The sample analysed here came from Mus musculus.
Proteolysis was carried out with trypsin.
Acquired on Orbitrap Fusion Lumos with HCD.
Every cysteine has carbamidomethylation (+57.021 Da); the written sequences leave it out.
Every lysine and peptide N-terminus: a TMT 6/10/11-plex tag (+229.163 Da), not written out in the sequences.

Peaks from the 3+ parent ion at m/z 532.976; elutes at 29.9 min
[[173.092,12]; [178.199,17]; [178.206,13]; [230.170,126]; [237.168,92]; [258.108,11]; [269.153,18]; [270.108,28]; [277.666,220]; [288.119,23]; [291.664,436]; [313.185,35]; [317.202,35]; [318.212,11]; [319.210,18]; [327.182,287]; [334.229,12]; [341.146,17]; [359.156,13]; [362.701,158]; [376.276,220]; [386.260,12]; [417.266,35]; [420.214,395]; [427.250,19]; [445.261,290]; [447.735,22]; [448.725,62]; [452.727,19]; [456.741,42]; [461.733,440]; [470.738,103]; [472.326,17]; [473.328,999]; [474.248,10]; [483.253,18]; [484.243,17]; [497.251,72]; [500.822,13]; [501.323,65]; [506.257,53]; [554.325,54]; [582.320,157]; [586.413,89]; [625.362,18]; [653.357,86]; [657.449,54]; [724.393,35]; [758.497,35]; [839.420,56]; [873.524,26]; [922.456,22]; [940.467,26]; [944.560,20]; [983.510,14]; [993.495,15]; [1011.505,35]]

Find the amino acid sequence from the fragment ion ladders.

The precursor ion (m/z 532.976, charge 3+) has a neutral mass of 1595.906 Da.

y ions: C-terminus first, starting mass water plus a proton (19.018):
y1 376.276: +357.258 = K(+229.16)
y2 473.328: +97.052 = P
y3 586.413: +113.085 = L/I
y4 657.449: +71.036 = A
y5 758.497: +101.048 = T
y6 873.524: +115.027 = D
y7 944.560: +71.036 = A
How far from the last y ion to MH+? 652.35 = a gap, not read here

With a proton (1.007) as the starting point, the b ladder from the N-terminus reads:
b1 317.202: +316.195 = S with the terminal +229.16
b2 445.261: +128.059 = Q
b3 582.320: +137.059 = H
b4 653.357: +71.037 = A
b5 724.393: +71.036 = A
b6 839.420: +115.027 = D
b7 940.467: +101.047 = T
b8 1011.505: +71.038 = A
Last b ion to whole peptide (MH+, less water): 567.40 = a gap, not read here

Spectrum assigned to SQHAADTALPK (calc. 1595.904 Da). Telling L from I takes more than these masses.

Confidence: 0.99
What each peak is: 173.092 (internal TA); 230.170 (cleaved tag); 237.168 (y2++); 258.108 (internal AAD); 270.108 (internal ADT-H2O); 288.119 (internal ADT); 291.664 (b3++); 317.202 (b1); 327.182 (b4++); 359.156 (internal AADT); 362.701 (b5++); 376.276 (y1); 417.266 (a2); 420.214 (b6++); 427.250 (b2-H2O); 445.261 (b2); 461.733 (b7-H2O++); 470.738 (b7++); 473.328 (y2); 497.251 (b8-H2O++); 506.257 (b8++); 554.325 (a3); 582.320 (b3); 586.413 (y3); 625.362 (a4); 653.357 (b4); 657.449 (y4); 724.393 (b5); 758.497 (y5); 839.420 (b6); 873.524 (y6); 922.456 (b7-H2O); 940.467 (b7); 944.560 (y7); 983.510 (a8); 993.495 (b8-H2O); 1011.505 (b8)